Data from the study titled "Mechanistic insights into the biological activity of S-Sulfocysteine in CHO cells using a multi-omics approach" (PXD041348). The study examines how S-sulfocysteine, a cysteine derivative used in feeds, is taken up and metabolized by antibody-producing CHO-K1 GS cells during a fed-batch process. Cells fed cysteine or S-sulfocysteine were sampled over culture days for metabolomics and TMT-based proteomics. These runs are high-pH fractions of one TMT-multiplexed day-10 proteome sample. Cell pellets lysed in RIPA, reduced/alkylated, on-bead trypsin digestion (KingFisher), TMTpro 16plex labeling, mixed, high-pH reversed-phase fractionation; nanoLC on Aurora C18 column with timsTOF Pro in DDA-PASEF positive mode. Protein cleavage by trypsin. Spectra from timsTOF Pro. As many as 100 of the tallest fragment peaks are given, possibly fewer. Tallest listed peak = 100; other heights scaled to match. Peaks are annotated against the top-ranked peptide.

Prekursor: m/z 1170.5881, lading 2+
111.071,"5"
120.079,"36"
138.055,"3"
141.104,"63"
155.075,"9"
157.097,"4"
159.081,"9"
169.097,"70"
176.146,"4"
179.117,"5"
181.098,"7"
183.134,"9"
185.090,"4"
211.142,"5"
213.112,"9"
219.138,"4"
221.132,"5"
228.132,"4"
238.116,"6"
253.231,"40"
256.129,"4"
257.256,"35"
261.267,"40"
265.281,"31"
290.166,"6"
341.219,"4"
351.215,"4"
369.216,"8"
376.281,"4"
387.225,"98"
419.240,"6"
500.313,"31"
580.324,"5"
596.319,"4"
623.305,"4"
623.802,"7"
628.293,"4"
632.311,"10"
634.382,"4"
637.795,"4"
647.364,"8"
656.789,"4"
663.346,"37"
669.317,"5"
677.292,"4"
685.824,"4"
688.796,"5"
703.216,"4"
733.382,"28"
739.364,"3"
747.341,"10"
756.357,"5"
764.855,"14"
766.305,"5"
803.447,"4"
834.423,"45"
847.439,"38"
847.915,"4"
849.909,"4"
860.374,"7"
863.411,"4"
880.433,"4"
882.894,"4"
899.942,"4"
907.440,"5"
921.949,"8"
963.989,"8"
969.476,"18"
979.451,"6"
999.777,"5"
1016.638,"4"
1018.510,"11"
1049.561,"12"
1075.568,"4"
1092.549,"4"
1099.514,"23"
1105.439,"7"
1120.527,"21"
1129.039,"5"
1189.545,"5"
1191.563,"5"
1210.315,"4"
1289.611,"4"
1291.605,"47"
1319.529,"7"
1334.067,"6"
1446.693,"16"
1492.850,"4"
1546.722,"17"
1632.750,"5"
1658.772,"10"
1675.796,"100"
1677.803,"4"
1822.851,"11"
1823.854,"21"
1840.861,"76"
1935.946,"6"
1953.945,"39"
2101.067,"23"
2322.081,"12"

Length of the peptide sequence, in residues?
The peptide has 20 residues.

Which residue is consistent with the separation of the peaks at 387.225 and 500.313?
The gap comes to 113.088. The residue that fits is leucine or isoleucine (L/I), residue mass 113.084.

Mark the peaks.
y3 +ASL: 290.166
y4 +P: 387.225
y5 +L: 500.313
y6 +F: 647.364
y10: 1049.561
b4: 733.382
b5 +T: 834.423
b7 +PS: 1018.510
b10 +GDT: 1291.605
b13 +PGT: 1546.722
b15 +FF: 1840.861
b16 +L: 1953.945
y4-H2O: 369.216
b14-H2O: 1675.796
b15-H2O: 1822.851
b15-NH3: 1823.854
b16-H2O: 1935.946
internal-PS-CO: 157.097
internal-PA: 169.097
internal-PS: 185.090
internal-LP: 211.142
internal-TPG-H2O: 238.116
internal-TPG: 256.129
internal-PGTFFL: 663.346
imm(F): 120.079

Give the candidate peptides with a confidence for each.
  [+304.2071]-NQGETPSGDTPGTFFLPASL: firm

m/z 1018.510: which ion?
For m/z 1018.510, the assignment is b7: the first 7 residues (NQGETPS), charge 1+.

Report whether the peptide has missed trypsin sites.
No missed cleavages.

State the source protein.
Cyclosome subunit 8 (I79_009149, G3HEZ7), residues 629 to 648; the same sequence is also encoded elsewhere (other genes: 2).